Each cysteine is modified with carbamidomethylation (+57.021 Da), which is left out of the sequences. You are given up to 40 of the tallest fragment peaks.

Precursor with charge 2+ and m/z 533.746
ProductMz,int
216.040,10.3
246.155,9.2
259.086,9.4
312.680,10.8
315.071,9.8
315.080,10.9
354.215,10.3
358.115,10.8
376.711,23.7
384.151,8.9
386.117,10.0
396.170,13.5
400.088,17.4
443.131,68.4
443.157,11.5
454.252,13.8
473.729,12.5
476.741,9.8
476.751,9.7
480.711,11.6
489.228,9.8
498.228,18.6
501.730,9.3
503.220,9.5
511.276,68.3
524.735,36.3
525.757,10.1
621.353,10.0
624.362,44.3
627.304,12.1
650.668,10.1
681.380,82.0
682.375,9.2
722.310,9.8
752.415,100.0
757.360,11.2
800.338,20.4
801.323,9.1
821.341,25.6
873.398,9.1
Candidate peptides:
1. AY[Phospho]AGLGHAAR, probability 0.99
Calculated monoisotopic mass: 1065.4757 Da | Cleavages seen: 7 of 9 | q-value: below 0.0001 | Protein: Tetratricopeptide repeat protein 28 (TTC28, Q96AY4) | Protein positions: 436-445 | Observed mass: 1065.477 Da | Order not shown by the fragments: H7-A8, A9-R10
Peak labels:
  752.415 y8
  681.380 y7
  443.131 b4
  511.276 y5
  624.362 y6
  524.735 prec-H2O²⁺
  821.341 b8
  376.711 y8²⁺
  498.228 y9²⁺
  454.252 y4
  312.680 y6²⁺
  358.115 a3
  216.040 Imm-Y(ph)
  386.117 b3
  315.071 b2
  246.155 y2

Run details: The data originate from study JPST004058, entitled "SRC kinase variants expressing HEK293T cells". The sample was sourced from Homo sapiens. HEK293T cells expressing GFP-fused SRC kinase domain variants were compared with GFP-only control cells. Phosphopeptides were enriched and analysed by phosphoproteomics to study the effects of the variants. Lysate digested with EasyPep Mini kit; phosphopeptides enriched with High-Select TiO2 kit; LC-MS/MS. Recorded for this sample: strain: HEK293T; material: cell lysate; extract: TiO2 phosphopeptide enrichment. Peptides were produced with trypsin as the protease.